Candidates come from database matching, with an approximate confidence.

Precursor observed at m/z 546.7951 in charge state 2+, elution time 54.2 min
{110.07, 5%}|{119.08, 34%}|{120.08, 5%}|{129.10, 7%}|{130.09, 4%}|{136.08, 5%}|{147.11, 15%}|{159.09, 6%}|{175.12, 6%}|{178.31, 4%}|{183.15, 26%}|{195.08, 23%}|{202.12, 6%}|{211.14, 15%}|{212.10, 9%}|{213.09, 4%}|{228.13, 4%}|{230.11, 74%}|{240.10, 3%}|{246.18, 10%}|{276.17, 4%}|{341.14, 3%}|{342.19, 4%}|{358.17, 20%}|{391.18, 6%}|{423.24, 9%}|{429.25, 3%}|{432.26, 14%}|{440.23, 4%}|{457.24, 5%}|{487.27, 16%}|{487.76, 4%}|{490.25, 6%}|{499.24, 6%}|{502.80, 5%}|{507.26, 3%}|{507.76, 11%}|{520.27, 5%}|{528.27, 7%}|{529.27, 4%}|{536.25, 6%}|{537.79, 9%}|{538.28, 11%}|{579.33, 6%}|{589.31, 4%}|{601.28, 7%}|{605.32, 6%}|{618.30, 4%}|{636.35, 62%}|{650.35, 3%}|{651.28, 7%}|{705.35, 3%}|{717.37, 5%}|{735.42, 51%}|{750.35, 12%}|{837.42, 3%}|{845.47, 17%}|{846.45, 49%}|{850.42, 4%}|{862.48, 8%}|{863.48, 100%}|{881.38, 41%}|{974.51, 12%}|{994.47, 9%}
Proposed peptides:
1. TQQVGFWVK [0.99]
PTMs: none | Calculated mass: 1091.5764 Da | Matched intensity: 60% | Bond coverage: 7 of 8 | Observed mass: 1091.576 Da | Order taken from the database: T1-Q2
Fragment annotation: 863.48 -> y(7), 230.11 -> b(2), 636.35 -> y(5), 735.42 -> y(6), 846.45 -> y(7)-NH3, 358.17 -> b(3), 147.11 -> y(1), 432.26 -> y(3), 974.51 -> y(8)-NH3, 538.28 -> precursor-NH3++, 246.18 -> y(2), 212.10 -> b(2)-H2O, 537.79 -> precursor-H2O++, 129.10 -> y(1)-H2O, 579.33 -> y(4), 490.25 -> int. VGFW, 391.18 -> int. GFW, 159.09 -> Imm-W, 202.12 -> a(2), 120.08 -> Imm-F, 457.24 -> b(4), 130.09 -> y(1)-NH3, 487.76 -> y(8)-NH3++, 213.09 -> b(2)-NH3, 228.13 -> int. QV, 341.14 -> b(3)-NH3, 429.25 -> a(4)

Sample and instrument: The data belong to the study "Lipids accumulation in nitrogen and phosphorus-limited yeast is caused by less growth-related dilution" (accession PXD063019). The study's record names Yarrowia lipolytica and Rhodotorula toruloides. Sample conditions: strain: IFO0880; material: cells; method: label-free data-dependent acquisition, Orbitrap Fusion Lumos. Enzyme used for proteolysis: trypsin. The peptide ions were fragmented by HCD.